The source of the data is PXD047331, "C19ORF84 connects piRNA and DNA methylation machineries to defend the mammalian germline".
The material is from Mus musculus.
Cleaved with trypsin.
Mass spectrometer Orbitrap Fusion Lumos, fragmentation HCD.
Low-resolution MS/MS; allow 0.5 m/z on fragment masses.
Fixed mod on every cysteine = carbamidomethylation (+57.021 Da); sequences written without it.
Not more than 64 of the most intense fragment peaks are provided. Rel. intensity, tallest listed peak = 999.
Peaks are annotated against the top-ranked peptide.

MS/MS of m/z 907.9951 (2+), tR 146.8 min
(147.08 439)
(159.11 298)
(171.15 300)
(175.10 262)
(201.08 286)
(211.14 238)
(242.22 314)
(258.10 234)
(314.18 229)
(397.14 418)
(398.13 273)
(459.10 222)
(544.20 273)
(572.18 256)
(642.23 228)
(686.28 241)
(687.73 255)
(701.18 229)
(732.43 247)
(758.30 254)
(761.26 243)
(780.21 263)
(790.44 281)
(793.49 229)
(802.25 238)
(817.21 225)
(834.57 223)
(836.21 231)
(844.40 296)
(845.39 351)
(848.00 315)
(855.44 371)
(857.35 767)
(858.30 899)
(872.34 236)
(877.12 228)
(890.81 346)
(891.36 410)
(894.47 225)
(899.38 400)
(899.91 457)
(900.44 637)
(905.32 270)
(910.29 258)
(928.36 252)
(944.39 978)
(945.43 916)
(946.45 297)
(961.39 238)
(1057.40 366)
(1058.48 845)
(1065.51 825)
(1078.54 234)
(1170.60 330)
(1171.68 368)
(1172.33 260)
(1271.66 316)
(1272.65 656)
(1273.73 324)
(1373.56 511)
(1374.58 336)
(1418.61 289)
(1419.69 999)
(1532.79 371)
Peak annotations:
175.10 y1 +R
857.35 y8
944.39 y9 +S
1057.40 y10 +L
1170.60 y11 +L
1271.66 y12 +T
1418.61 y13 +F
397.14 b3 +WPI
544.20 b4 +F
758.30 b6 +TL
899.38 precursor-H2O++
899.91 precursor-NH3++
Candidates:
  WPIFTLLSPQEAGSIR [probable, 90%]
Modifications: none | Elemental formula: C85H131N21O23 | Calculated mass: 1813.9727 Da | Precursor error: +1.6 ppm | Bond coverage: 7 of 15 | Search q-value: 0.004 | From protein: RCC1 and BTB domain-containing protein 1 (Rcbtb1, Q6NXM2) | Position in protein: 7-22 | Measured neutral mass: 1813.976 Da